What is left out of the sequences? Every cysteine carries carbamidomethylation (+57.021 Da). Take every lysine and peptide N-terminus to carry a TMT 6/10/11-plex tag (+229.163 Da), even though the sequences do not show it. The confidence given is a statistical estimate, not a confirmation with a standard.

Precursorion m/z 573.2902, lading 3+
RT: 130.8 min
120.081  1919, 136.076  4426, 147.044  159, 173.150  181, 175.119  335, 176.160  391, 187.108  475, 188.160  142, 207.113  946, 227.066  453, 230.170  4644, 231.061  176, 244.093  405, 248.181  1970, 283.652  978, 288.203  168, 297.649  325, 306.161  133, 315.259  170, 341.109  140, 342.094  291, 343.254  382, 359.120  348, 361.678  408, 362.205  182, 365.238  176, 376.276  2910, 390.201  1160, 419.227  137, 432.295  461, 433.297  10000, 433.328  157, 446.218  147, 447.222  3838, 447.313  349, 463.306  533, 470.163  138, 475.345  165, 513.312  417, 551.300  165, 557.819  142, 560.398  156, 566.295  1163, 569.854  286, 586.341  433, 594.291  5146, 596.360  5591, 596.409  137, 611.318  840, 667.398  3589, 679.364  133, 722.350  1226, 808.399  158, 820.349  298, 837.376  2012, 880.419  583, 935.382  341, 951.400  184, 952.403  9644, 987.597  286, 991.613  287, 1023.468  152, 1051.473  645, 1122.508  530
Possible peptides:
* CGFQDDVAYGK, 0.99
Modified residues: only the fixed ones; Monoisotopic mass: 1716.8547 Da; Precursor error: -3.4 ppm; Matched intensity: 81%; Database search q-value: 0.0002; From protein: Unconventional myosin-Id (MYO1D, O94832); Measured neutral mass: 1716.849 Da; Order not fixed by the main ion series: none
What each peak is: [(376.276, "y1"), (433.297, "y2"), (596.360, "y3"), (667.398, "y4"), (390.201, "b1"), (447.222, "b2"), (594.291, "b3"), (722.350, "b4"), (837.376, "b5"), (952.403, "b6"), (1051.473, "b7"), (1122.508, "b8"), (820.349, "b5-NH3"), (935.382, "b6-NH3"), (362.205, "a1"), (419.227, "a2"), (566.295, "a3"), (231.061, "internal DD"), (244.093, "internal QD"), (359.120, "internal QDD"), (120.081, "F immonium"), (136.076, "Y immonium"), (230.170, "whole tag")]

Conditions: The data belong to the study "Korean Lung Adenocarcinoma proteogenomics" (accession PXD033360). Taxonomy: Homo sapiens. Recorded for this sample: material: lung tissue; clinical group: never-smoker lung adenocarcinoma without EGFR or ALK alteration; extract: tryptic peptides, high-pH reversed-phase fraction, global proteome; fraction: 9. Digestion was done with trypsin. MS/MS on Q Exactive, fragmentation by HCD.